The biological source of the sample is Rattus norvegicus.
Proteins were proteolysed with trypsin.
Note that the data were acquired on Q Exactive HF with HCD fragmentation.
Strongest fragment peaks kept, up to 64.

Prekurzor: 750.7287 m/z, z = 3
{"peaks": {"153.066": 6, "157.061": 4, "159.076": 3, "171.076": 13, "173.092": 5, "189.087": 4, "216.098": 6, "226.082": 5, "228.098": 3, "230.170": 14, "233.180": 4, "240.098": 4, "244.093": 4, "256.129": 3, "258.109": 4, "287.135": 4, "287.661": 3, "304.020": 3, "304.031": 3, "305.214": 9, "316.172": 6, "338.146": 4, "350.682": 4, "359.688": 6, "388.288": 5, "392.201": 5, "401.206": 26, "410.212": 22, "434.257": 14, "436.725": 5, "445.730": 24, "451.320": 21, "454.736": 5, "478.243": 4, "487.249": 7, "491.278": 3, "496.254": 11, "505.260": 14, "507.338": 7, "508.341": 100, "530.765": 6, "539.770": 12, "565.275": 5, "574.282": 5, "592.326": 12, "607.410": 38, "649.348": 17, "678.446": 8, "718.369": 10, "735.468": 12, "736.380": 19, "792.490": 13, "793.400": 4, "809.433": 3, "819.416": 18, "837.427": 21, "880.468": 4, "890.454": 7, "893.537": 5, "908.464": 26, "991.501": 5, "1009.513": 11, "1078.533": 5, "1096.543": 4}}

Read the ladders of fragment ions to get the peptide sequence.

Precursor: m/z 750.7287; charge: 3+; neutral mass: 2249.164 Da.

y ladder from the C-terminus, baseline water + proton = 19.018:
y1 451.320: +432.302 = K(+304.21)
y2 508.341: +57.021 = G
y3 607.410: +99.069 = V
y4 678.446: +71.036 = A
y5 735.468: +57.022 = G
y6 792.490: +57.022 = G
y7 893.537: +101.047 = T
Subtracting the last y ion from MH+: 1356.63 = residues left unassigned

b series, N-terminal residue first, counted from a proton (1.007):
b1 434.257: +433.250 = E with the terminal +304.21
b2 491.278: +57.021 = G
b3 592.326: +101.048 = T
b4 649.348: +57.022 = G
b5 736.380: +87.032 = S
b6 837.427: +101.047 = T
b7 908.464: +71.037 = A
b8 1009.513: +101.049 = T
b9 1096.543: +87.030 = S

The complement of y 893.537 lies 261.10 from b 1096.543: perhaps F + N (order unknown)

Reading, N- to C-terminus: [TMTpro]-EGTGSTATS[261.10 Da]TGGAVGK[TMTpro] (unresolved stretches are given as masses).

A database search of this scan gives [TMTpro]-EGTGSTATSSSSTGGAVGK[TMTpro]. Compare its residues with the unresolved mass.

SSS accounts for the 261.10 gap (calc. 261.096).
The whole peptide comes to 2249.163 Da, against 2249.164 measured.

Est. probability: 99%
Annotated peaks: 159.08 = internal-GT; 171.08 = internal-ST-H2O; 173.09 = internal-TA; 189.09 = internal-ST; 216.10 = internal-GTG; 287.14 = internal-TGGA; 305.21 = tag ion; 434.26 = b1; 451.32 = y1; 491.28 = b2; 508.34 = y2; 592.33 = b3; 607.41 = y3; 649.35 = b4; 678.45 = y4; 718.37 = b5-H2O; 735.47 = y5; 736.38 = b5; 792.49 = y6; 809.43 = a6; 819.42 = b6-H2O; 837.43 = b6; 880.47 = a7; 890.45 = b7-H2O; 893.54 = y7; 908.46 = b7; 991.50 = b8-H2O; 1009.51 = b8; 1078.53 = b9-H2O; 1096.54 = b9